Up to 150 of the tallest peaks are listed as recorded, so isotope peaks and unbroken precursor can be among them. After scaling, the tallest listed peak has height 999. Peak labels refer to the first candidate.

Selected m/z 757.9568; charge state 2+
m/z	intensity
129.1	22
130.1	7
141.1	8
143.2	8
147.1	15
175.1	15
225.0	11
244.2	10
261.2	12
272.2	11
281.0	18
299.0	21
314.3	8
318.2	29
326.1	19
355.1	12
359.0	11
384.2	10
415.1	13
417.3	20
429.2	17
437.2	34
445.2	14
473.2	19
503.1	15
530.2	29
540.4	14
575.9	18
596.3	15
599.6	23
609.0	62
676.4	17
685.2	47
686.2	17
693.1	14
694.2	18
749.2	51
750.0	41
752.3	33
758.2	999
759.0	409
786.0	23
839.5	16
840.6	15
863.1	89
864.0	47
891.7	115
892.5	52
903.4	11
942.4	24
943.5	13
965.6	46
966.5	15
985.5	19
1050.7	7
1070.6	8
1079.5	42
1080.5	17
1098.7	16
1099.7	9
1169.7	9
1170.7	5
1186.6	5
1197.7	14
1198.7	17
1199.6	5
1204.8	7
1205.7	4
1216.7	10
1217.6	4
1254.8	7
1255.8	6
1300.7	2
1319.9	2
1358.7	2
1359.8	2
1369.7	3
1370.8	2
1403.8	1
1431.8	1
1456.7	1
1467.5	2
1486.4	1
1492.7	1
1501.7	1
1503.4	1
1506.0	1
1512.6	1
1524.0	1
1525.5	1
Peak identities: 147.1 (y1), 261.2 (y2), 318.2 (y3), 417.3 (y4), 530.2 (y5), 839.5 (y8), 676.4 (b5), 985.5 (b8), 1098.7 (b9), 1197.7 (b10), 599.6 (b10++), 1254.8 (b11), 685.2 (b12++), 244.2 (y2-NH3), 1070.6 (a9), 1169.7 (a10), 749.2 (precursor-H2O++), 1099.7 (b9 iso1), 1255.8 (b11 iso1)
Call: RYEKVPVILVGNK (0.99)
Mass error: +0.7 ppm
Matched intensity: 12%
Bonds covered: 6 of 12
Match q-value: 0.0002
Neutral mass: 1513.899 Da

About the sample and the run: In terms of species, the sample is from Mus musculus. Recorded for this sample: strain: Swiss; material: brain synaptic membrane fraction; time: postnatal day 15. Proteins were cut into peptides with trypsin. Tandem mass spectra were obtained on Orbitrap Fusion by means of HCD fragmentation. Fragment m/z values are accurate only to about 0.5.